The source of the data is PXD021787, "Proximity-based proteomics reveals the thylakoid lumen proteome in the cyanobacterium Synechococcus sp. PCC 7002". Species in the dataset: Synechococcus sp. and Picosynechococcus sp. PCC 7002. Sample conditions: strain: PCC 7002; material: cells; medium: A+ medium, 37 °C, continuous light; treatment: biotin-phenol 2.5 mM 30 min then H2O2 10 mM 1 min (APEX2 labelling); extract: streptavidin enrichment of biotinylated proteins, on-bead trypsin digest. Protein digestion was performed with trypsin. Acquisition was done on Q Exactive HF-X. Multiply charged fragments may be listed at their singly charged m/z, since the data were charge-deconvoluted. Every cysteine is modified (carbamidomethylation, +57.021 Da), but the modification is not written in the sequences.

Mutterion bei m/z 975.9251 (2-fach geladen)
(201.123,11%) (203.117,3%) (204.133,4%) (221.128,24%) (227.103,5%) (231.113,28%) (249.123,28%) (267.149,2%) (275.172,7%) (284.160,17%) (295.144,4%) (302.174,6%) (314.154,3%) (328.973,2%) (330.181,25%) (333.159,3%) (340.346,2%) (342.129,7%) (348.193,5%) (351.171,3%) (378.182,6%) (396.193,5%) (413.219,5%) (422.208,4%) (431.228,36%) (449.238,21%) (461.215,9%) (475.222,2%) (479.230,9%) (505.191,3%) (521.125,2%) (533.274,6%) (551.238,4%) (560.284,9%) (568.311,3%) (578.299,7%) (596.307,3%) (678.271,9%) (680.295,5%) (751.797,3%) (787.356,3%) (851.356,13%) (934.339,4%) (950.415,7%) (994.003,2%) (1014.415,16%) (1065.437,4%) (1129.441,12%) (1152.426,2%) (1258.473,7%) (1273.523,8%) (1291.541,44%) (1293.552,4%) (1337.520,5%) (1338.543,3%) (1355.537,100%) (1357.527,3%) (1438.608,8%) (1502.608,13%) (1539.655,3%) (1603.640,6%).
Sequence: FTVTFPEDYGNEEM(ox)AGK 99%
Modified residues: oxidation on M14; Mass error: +0.2 ppm; Share of listed intensity explained: 79%; Bonds covered: 13 of 16; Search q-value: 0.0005; Protein: Trigger factor (tig, B1XL18); Position in protein: 228-244
Fragment annotation: 201.123 = internal-TV, 204.133 = y2, 221.128 = a2, 227.103 = internal-PE, 231.113 = b2-H2O, 249.123 = b2, 275.172 = y3, 330.181 = b3-H2O, 342.129 = internal-PED, 348.193 = b3, 422.208 = y4, 431.228 = b4-H2O, 449.238 = b4, 505.191 = internal-PEDY, 551.238 = y5, 568.311 = a5, 578.299 = b5-H2O, 596.307 = b5, 678.271 = y12^2, 680.295 = y6, 751.797 = y13^2, 787.356 = y8-CH4SO, 851.356 = y8, 950.415 = y9-CH4SO, 1014.415 = y9, 1129.441 = y10, 1258.473 = y11, 1291.541 = y12-CH4SO, 1337.520 = y12-H2O, 1355.537 = y12, 1438.608 = y13-CH4SO, 1502.608 = y13, 1539.655 = y14-CH4SO, 1603.640 = y14